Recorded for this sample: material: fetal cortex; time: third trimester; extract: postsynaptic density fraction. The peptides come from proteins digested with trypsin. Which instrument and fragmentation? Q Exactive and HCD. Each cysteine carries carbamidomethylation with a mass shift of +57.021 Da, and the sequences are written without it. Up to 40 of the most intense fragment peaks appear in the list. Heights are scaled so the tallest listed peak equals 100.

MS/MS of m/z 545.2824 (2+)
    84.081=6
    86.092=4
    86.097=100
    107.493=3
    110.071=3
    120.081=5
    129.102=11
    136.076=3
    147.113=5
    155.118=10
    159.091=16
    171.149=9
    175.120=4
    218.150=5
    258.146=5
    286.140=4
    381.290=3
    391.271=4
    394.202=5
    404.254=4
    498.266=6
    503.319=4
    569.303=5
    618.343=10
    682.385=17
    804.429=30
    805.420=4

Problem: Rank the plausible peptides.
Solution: DGIWDVSVAK - secure

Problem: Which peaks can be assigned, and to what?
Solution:
84.081: Imm-K-NH3
86.097: Imm-L/I
129.102: y1-H2O
147.113: y1
159.091: Imm-W
218.150: y2
258.146: a3
286.140: b3
394.202: y7-NH3^2+
404.254: y4
503.319: y5
618.343: y6
804.429: y7